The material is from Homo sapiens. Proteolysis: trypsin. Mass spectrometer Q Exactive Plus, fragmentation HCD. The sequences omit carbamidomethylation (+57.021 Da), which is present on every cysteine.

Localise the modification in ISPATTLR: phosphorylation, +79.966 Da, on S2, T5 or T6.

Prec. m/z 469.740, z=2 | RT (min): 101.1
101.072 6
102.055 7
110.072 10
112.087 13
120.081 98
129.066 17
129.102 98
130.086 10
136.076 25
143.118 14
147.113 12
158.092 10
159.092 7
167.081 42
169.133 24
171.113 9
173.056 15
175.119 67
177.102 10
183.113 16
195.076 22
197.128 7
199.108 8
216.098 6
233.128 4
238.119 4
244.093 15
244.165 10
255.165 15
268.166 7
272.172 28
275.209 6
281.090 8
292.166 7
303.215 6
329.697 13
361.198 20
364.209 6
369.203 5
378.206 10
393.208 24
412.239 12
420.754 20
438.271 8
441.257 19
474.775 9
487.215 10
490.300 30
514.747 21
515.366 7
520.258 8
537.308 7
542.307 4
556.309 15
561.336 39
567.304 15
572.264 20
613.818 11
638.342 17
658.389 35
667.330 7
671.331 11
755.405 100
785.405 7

Localization to S2 is in line with y4 at 490.300, y5 at 561.336 and y6 at 658.389; localization to T5 is not. S2 accounts for y4 at 490.300, y5 at 561.336 and y6 at 658.389, which T6 cannot do. The modification is located at S2, i.e. IS[Phospho]PATTLR.

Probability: 99%
Ions assigned: R-NH3 immonium 112.087 | y1-NH3 158.092 | y1 175.119 | b2-H3PO4 183.113 | b2 281.090 | y6 2+ 329.697 | y7-H3PO4 2+ 364.209 | parent-H3PO4 2+ 420.754 | y4 490.300 | y5 561.336 | y6 658.389